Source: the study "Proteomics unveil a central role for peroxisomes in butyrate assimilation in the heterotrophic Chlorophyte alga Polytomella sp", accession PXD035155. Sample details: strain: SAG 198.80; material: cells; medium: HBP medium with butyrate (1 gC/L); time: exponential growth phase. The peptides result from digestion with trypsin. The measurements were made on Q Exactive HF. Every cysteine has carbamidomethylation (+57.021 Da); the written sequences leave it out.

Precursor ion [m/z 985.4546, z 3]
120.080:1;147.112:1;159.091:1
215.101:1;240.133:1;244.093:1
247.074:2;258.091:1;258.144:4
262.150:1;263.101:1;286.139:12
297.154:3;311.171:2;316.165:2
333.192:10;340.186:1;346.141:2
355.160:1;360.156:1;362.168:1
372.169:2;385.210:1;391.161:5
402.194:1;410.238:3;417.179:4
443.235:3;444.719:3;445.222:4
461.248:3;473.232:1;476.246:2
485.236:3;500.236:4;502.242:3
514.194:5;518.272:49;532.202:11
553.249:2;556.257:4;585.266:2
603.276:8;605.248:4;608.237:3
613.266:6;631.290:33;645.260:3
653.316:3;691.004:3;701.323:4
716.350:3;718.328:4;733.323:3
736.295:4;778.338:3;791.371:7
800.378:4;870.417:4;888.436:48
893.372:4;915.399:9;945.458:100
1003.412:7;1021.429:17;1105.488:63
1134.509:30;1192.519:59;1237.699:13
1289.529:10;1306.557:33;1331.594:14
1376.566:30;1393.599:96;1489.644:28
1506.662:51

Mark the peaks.
147.112: y1 +K, 333.192: y2 +W, 461.248: y3 +Q, 518.272: y4 +G, 888.436: y7 +PCI, 444.719: y7++, 945.458: y8 +G, 473.232: y8++, 1105.488: y9 +C, 553.249: y9++, 1192.519: y10 +S, 1306.557: y11 +N, 1393.599: y12 +S, 1506.662: y13 +L, 286.139: b3 +DGI, 417.179: b4 +M, 532.202: b5 +D, 778.338: b7 +VF, 893.372: b8 +D, 1021.429: b9 +Q, 1134.509: b10 +I, 316.165: y2-NH3, 1289.529: y11-NH3, 1376.566: y12-NH3, 1489.644: y13-NH3, 514.194: b5-H2O, 613.266: b6-H2O, 1003.412: b9-H2O, 1331.594: b13-H2O, 258.144: a3, 215.101: DV internal, 244.093: DQ internal, 247.074: MD internal, 258.091: PC internal, 263.101: FD internal, 346.141: MDV internal, 360.156: IMD internal, 362.168: DVF internal, 391.161: FDQ internal, 402.194: LSNS internal, 120.080: imm F, 159.091: imm W

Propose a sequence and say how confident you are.
DGIMDVFDQIGGTVLSNSCGPCIGQWK
Confidence in the match: confident

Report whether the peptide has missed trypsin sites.
No site was missed.

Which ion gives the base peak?
The ion y8 accounts for m/z 945.458: the last 8 residues (GPCIGQWK), charge 1+.